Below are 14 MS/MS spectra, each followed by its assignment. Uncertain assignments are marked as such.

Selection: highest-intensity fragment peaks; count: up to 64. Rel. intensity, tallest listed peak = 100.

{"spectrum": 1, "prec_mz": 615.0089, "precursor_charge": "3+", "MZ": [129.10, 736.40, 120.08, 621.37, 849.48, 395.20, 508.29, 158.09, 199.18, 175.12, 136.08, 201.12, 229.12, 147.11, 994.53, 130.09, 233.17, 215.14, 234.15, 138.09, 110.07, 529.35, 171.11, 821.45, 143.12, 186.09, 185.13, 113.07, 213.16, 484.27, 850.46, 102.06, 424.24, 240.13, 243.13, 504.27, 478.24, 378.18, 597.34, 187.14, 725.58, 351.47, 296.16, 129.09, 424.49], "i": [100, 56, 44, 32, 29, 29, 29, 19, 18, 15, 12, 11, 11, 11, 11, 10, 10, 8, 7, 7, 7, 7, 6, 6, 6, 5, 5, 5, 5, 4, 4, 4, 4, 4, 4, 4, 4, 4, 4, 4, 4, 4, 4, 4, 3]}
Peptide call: KTFNKDFLIDLIGYR [fairly high, 90%]
Peak identities:
* 175.12 = y1
* 395.20 = y3
* 508.29 = y4
* 621.37 = y5
* 736.40 = y6
* 849.48 = y7
* 994.53 = b8
* 158.09 = y1-17
* 378.18 = y3-17
* 143.12 = int(IG-28)
* 171.11 = int(IG)
* 201.12 = int(ID-28)
* 229.12 = int(ID)
* 120.08 = immonium F
* 136.08 = immonium Y

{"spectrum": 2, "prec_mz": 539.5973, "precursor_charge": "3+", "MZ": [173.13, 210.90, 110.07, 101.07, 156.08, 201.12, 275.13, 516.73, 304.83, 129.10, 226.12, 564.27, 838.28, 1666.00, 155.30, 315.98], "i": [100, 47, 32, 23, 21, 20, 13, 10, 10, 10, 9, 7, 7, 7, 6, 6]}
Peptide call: TVQSPQNNNELVHH [low, 60%]; none of these [low, 40%]
Peak identities:
* 156.08 = y1
* 201.12 = b2
* 275.13 = y2-18
* 173.13 = a2
* 226.12 = int(PQ)
* 101.07 = immonium Q
* 110.07 = immonium H

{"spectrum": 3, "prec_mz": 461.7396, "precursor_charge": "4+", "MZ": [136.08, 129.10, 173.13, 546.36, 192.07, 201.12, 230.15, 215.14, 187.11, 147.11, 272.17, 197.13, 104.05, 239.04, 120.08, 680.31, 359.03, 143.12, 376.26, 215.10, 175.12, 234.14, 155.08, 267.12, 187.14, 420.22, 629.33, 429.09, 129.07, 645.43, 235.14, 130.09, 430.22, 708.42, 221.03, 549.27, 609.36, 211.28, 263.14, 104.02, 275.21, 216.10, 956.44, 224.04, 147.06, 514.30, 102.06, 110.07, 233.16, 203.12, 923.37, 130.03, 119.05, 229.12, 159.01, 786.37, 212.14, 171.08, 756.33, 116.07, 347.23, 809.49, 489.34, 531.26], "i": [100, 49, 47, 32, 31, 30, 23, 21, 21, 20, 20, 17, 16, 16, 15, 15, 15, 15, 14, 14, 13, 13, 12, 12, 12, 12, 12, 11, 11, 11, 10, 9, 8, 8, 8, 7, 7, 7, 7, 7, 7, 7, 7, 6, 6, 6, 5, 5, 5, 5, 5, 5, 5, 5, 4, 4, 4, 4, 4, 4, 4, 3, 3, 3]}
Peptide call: TNFRDDC[+71.0371]LYVGITKK [fairly high, 90%]
Peak identities:
* 147.11 = y1
* 275.21 = y2
* 376.26 = y3
* 489.34 = y4
* 546.36 = y5
* 645.43 = y6
* 216.10 = b2
* 923.37 = b7
* 129.10 = y1-18
* 130.09 = y1-17
* 120.08 = immonium F
* 136.08 = immonium Y

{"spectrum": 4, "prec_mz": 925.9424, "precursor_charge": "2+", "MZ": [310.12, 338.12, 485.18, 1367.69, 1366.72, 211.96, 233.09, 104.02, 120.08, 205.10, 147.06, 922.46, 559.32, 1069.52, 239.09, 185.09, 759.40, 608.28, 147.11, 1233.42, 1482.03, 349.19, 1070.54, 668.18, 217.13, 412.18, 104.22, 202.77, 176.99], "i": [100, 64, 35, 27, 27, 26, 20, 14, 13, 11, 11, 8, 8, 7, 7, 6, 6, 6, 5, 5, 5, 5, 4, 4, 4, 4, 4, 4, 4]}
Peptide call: C[+71.0371]YFPSLFYAEQNVAK [fairly high, 90%]
Peak identities:
* 147.11 = y1
* 559.32 = y5
* 759.40 = y7
* 922.46 = y8
* 1069.52 = y9
* 1366.72 = y12
* 338.12 = b2
* 485.18 = b3
* 147.06 = a1
* 310.12 = a2
* 185.09 = int(PS)
* 120.08 = immonium F

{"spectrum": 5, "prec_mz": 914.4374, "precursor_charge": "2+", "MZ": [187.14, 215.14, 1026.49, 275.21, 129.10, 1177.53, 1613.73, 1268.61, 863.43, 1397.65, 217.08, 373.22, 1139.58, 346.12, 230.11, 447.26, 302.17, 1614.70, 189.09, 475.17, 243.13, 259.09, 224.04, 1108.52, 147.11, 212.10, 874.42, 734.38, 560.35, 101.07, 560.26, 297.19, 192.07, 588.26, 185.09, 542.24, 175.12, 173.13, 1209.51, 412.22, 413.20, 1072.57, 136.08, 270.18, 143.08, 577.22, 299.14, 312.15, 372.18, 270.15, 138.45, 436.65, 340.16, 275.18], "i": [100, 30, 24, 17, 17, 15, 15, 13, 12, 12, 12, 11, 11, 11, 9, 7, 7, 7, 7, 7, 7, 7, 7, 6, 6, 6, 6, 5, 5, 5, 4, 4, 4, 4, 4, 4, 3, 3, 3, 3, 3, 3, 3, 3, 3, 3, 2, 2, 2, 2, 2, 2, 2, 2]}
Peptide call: TISEEELYEC[+71.0371]LGDKK [fairly high, 90%]
Peak identities:
* 147.11 = y1
* 275.21 = y2
* 447.26 = y4
* 560.35 = y5
* 734.38 = y6
* 863.43 = y7
* 1026.49 = y8
* 1139.58 = y9
* 1268.61 = y10
* 1397.65 = y11
* 1613.73 = y13
* 215.14 = b2
* 302.17 = b3
* 560.26 = b5
* 129.10 = y1-18
* 413.20 = b4-18
* 542.24 = b5-18
* 187.14 = a2
* 189.09 = int(SE-28)
* 217.08 = int(SE)
* 243.13 = int(EL)
* 259.09 = int(EE)
* 346.12 = int(SEE)
* 372.18 = int(EEL)
* 475.17 = int(SEEE)
* 136.08 = immonium Y

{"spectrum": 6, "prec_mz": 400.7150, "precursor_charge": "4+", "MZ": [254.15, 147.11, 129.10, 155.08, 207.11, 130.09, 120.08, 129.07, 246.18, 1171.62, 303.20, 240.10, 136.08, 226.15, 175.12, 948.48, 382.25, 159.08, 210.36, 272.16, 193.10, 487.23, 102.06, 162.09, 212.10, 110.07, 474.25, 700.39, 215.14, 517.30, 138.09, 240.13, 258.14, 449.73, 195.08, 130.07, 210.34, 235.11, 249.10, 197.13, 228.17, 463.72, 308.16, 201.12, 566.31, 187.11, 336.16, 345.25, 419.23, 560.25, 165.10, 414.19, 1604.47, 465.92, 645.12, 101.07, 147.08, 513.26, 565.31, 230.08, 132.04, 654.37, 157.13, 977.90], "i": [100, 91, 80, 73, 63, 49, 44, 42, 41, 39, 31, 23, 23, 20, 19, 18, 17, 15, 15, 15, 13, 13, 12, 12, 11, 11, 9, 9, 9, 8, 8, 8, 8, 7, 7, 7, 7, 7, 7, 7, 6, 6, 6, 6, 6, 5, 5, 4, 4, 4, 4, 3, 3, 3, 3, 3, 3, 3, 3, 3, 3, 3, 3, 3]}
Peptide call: KKEQALSYYQDVK [fairly high, 90%]
Peak identities:
* 147.11 = y1
* 246.18 = y2
* 129.10 = b2^2+
* 130.09 = y1-17
* 228.17 = y2-18
* 254.15 = int(ALS-18)
* 272.16 = int(ALS)
* 101.07 = immonium Q
* 102.06 = immonium E
* 136.08 = immonium Y

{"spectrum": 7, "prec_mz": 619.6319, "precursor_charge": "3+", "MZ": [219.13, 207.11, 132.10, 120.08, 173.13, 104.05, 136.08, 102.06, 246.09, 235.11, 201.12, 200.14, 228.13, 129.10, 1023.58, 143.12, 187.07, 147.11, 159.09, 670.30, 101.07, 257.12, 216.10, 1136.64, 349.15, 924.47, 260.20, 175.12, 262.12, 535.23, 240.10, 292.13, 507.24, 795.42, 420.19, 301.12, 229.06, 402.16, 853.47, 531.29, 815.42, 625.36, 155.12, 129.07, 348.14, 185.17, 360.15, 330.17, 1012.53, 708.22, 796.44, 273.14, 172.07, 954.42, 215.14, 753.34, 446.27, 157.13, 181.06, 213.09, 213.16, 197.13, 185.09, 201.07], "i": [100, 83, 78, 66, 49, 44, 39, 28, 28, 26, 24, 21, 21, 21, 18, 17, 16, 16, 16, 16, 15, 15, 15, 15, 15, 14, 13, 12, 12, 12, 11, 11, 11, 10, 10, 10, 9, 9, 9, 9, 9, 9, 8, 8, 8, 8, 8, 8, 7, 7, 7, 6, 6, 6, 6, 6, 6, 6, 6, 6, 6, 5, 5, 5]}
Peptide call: SFNWYQQVIATNGESL [low, 55%]; SFNWYQQVIATNGESI [very low, 35%]
These differ only by I and L, which have the same mass.
Peak identities (first sequence):
* 132.10 = y1
* 219.13 = y2
* 235.11 = b2
* 349.15 = b3
* 535.23 = b4
* 954.42 = b7
* 201.12 = y2-18
* 330.17 = y3-18
* 207.11 = a2
* 507.24 = a4
* 172.07 = int(NG)
* 185.17 = int(VI-28)
* 187.07 = int(GE)
* 200.14 = int(QV-28)
* 213.16 = int(VI)
* 216.10 = int(TN)
* 228.13 = int(QV)
* 257.12 = int(QQ)
* 262.12 = int(FN)
* 292.13 = int(YQ)
* 301.12 = int(NGE)
* 420.19 = int(YQQ)
* 101.07 = immonium Q
* 102.06 = immonium E
* 120.08 = immonium F
* 136.08 = immonium Y
* 159.09 = immonium W

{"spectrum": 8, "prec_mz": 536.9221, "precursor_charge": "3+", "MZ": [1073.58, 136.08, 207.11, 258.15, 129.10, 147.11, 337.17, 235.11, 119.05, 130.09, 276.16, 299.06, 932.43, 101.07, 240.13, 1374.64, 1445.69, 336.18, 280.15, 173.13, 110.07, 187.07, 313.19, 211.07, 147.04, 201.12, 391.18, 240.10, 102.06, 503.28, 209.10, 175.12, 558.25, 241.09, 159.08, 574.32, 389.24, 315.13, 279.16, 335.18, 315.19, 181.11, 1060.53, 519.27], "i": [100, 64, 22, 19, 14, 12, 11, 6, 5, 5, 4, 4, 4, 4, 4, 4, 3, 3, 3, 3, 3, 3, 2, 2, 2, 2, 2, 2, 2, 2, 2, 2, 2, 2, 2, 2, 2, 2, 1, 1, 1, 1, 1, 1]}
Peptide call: YAGEQKDDQANIEK [high, 99%]
Peak identities:
* 147.11 = y1
* 276.16 = y2
* 389.24 = y3
* 503.28 = y4
* 574.32 = y5
* 932.43 = y8
* 1060.53 = y9
* 1374.64 = y12
* 1445.69 = y13
* 235.11 = b2
* 129.10 = y1-18
* 130.09 = y1-17
* 258.15 = y2-18
* 207.11 = a2
* 159.08 = int(GE-28)
* 187.07 = int(GE)
* 315.13 = int(GEQ)
* 101.07 = immonium Q
* 102.06 = immonium E
* 136.08 = immonium Y

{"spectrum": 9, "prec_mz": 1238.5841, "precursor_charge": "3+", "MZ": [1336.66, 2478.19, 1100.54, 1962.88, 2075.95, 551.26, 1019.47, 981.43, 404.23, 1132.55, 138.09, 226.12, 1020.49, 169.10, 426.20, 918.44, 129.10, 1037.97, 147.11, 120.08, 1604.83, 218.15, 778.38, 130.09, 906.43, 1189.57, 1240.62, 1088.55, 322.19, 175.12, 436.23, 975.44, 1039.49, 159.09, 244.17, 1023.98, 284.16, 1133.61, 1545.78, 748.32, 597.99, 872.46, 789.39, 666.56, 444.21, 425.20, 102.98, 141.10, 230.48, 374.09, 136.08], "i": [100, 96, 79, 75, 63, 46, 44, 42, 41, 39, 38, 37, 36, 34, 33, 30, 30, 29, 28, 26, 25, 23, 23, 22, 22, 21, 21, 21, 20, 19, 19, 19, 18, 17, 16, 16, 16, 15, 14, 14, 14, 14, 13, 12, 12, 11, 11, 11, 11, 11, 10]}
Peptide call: FVSLDQLC[+71.0371]LSPQC[+71.0371]GFASTEEGNLLTEEQQWAK [fairly high, 90%]
Peak identities:
* 147.11 = y1
* 218.15 = y2
* 404.23 = y3
* 789.39 = y6
* 918.44 = y7
* 1019.47 = y8
* 1132.55 = y9
* 1545.78 = y13
* 1189.57 = y31^3+
* 129.10 = y1-18
* 130.09 = y1-17
* 444.21 = int(SLDQ)
* 120.08 = immonium F
* 159.09 = immonium W

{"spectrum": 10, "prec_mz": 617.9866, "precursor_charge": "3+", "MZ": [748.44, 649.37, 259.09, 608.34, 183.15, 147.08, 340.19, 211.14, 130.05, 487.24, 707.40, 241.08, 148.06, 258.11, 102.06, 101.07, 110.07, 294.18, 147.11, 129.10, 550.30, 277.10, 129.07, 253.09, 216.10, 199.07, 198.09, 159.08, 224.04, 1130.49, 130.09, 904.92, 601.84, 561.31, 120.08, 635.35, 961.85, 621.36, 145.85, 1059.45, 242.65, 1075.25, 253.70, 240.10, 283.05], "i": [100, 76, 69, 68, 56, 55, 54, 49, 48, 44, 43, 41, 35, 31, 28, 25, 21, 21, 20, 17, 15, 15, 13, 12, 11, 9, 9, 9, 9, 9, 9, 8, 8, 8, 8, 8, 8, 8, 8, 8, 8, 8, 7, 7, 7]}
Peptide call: AGSEQLVTGSSQVSGGLFK [fairly high, 90%]
Peak identities:
* 147.11 = y1
* 294.18 = y2
* 608.34 = y6
* 707.40 = y7
* 129.07 = b2
* 216.10 = b3
* 129.10 = y1-18
* 130.09 = y1-17
* 198.09 = b3-18
* 101.07 = a2
* 102.06 = immonium E
* 120.08 = immonium F

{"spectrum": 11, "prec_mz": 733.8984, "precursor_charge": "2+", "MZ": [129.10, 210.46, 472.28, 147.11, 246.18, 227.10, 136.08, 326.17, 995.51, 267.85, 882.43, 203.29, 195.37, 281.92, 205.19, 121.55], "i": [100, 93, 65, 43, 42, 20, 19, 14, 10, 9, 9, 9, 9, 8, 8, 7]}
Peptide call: KYNDIFTIPEVK [fairly high, 90%]
Peak identities:
* 147.11 = y1
* 246.18 = y2
* 472.28 = y4
* 882.43 = b7
* 995.51 = b8
* 129.10 = y1-18
* 227.10 = int(PE)
* 136.08 = immonium Y

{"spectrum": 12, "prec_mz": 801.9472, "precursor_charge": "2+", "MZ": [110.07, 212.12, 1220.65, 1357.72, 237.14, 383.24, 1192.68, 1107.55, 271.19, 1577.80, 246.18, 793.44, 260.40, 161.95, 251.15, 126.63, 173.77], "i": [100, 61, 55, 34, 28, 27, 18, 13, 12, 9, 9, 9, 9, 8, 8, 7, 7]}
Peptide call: LFNGPVRGEHLHVK [low, 40%]; LFNGPVRGEHIHVK [very low, 20%]; none of these [low, 40%]
These differ only by I and L, which have the same mass.
Peak identities (first sequence):
* 246.18 = y2
* 383.24 = y3
* 1107.55 = b10
* 1220.65 = b11
* 1357.72 = b12
* 793.44 = prec-17^2+
* 237.14 = int(HV)
* 110.07 = immonium H

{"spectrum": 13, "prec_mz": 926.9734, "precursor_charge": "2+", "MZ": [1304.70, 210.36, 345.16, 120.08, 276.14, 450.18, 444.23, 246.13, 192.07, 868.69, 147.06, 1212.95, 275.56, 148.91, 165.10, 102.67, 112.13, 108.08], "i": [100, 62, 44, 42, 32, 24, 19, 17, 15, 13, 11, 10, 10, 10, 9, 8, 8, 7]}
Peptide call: FQC[+71.0371]VPSQINYVINTR [low, 60%]; none of these [low, 40%]
Peak identities:
* 1304.70 = y11
* 276.14 = b2
* 450.18 = b3
* 120.08 = immonium F

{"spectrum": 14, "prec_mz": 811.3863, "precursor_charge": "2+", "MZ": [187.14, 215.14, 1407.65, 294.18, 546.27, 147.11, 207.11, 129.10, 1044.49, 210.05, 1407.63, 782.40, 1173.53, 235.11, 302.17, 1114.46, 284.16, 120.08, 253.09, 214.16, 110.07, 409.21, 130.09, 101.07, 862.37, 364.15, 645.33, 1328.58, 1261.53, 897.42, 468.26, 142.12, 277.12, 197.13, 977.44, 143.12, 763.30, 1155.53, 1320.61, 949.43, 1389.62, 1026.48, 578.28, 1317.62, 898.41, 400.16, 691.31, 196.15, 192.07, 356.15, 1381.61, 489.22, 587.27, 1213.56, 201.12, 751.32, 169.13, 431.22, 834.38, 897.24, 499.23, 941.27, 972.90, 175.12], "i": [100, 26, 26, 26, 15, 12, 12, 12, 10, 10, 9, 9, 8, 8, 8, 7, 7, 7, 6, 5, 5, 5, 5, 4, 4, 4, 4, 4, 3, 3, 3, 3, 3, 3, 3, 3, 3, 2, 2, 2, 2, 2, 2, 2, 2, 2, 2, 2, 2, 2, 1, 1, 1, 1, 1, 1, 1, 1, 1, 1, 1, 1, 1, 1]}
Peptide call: TISFEFDHVHDFK [high, 99%]
Peak identities:
* 147.11 = y1
* 294.18 = y2
* 409.21 = y3
* 546.27 = y4
* 645.33 = y5
* 782.40 = y6
* 897.42 = y7
* 1044.49 = y8
* 1173.53 = y9
* 587.27 = y9^2+
* 1320.61 = y10
* 1407.63 = y11
* 215.14 = b2
* 302.17 = b3
* 578.28 = b5
* 977.44 = b8
* 489.22 = b8^2+
* 1213.56 = b10
* 1328.58 = b11
* 129.10 = y1-18
* 130.09 = y1-17
* 1026.48 = y8-18
* 1155.53 = y9-18
* 1389.62 = y11-18
* 197.13 = b2-18
* 284.16 = b3-18
* 431.22 = b4-18
* 187.14 = a2
* 201.12 = int(IS)
* 207.11 = int(SF-28)
* 235.11 = int(SF)
* 253.09 = int(DH)
* 277.12 = int(FE)
* 364.15 = int(SFE)
* 400.16 = int(FDH)
* 499.23 = int(FDHV)
* 110.07 = immonium H
* 120.08 = immonium F

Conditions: The sample derives from Bacillus subtilis subsp. subtilis str. 168. Protease used: trypsin. Acquisition instrument: Q Exactive.